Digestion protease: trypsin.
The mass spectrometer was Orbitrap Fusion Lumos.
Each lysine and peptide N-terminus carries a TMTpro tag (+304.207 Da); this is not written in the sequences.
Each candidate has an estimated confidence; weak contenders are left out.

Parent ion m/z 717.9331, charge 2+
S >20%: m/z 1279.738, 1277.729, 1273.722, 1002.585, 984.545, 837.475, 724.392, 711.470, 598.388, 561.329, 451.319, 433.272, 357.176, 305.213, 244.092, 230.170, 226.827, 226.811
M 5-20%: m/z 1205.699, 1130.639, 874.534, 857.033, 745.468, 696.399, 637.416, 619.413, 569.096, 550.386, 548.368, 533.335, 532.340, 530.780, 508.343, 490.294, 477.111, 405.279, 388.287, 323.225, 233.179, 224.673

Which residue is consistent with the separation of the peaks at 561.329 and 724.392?
Difference 163.063, in line with tyrosine (Y) (residue mass 163.063).

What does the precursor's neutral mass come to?
Taking the proton mass 1.00728 off the m/z and then multiplying by 2 gives 1433.852 Da.

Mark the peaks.
451.319 is y(1) | 598.388 is y(2) | 711.470 is y(3) | 874.534 is y(4) | 1002.585 is y(6) | 433.272 is b(1) | 490.294 is b(2) | 561.329 is b(3) | 724.392 is b(4) | 837.475 is b(5) | 984.545 is b(6) | 405.279 is a(1) | 533.335 is a(3) | 696.399 is a(4) | 305.213 is cleaved tag

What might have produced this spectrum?
QGAYLFK
ID confidence: 99%

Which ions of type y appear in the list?
y1, y2, y3, y4 and y6.

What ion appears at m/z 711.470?
For m/z 711.470, the assignment is y(3): the last 3 residues (LFK), charge 1+.